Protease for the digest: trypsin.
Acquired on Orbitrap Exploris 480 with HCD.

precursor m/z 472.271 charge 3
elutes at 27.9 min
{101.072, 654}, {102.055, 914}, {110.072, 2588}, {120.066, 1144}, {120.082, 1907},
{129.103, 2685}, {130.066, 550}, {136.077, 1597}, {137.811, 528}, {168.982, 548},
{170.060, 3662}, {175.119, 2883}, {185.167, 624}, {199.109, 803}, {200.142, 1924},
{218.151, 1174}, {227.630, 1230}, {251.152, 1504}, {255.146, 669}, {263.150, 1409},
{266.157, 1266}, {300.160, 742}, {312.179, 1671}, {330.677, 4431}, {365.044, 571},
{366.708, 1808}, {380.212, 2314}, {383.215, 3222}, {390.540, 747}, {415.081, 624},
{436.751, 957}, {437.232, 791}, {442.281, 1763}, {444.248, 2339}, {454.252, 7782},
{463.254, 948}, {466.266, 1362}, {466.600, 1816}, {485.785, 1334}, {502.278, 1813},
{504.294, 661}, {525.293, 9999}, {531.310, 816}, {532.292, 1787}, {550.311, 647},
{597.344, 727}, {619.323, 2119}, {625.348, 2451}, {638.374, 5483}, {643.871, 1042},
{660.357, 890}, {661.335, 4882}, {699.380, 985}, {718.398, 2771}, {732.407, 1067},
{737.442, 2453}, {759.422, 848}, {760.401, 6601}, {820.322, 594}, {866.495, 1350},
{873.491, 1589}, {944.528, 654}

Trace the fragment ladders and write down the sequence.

Neutral mass 1413.791 Da (precursor m/z 472.271, 3+).

y-ion ladder, read starting at the C-terminus, from H2O plus a proton (19.018):
y1 175.119: +156.101 = R
y2 312.179: +137.060 = H
y3 383.215: +71.036 = A
y4 454.252: +71.037 = A
y5 525.293: +71.041 = A
y6 638.374: +113.081 = L/I
y7 737.442: +99.068 = V
y8 866.495: +129.053 = E
Intact peptide (MH+) less the final y ion: 548.30 = a stretch of undetermined residues

From these steps alone: <gap 548.30>EVLAAAHR. Read L as L or I.

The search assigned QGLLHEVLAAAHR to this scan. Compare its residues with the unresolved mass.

548.30: QGLLH, 548.307 by calculation
Total: 1413.784 Da calculated, 1413.791 Da from the precursor.

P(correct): 99%
Labelled peaks: [(101.072, "a1"), (102.055, "imm. E"), (110.072, "imm. H"), (175.119, "y1"), (227.630, "y4^2+"), (251.152, "internal LH"), (263.150, "y5^2+"), (266.157, "b5-H2O^2+"), (312.179, "y2"), (330.677, "b6-H2O^2+"), (380.212, "b7-H2O^2+"), (383.215, "y3"), (436.751, "b8-H2O^2+"), (437.232, "y4-NH3"), (454.252, "y4"), (466.266, "prec-H2O^3+"), (466.600, "prec-H2O^3+ iso1"), (502.278, "y9^2+"), (525.293, "y5"), (531.310, "b5-H2O"), (532.292, "b5-NH3"), (550.311, "y10-NH3^2+"), (638.374, "y6"), (643.871, "y12^2+"), (661.335, "b6-NH3"), (737.442, "y7"), (759.422, "b7-H2O"), (760.401, "b7-NH3"), (866.495, "y8"), (873.491, "b8-NH3"), (944.528, "b9-NH3")]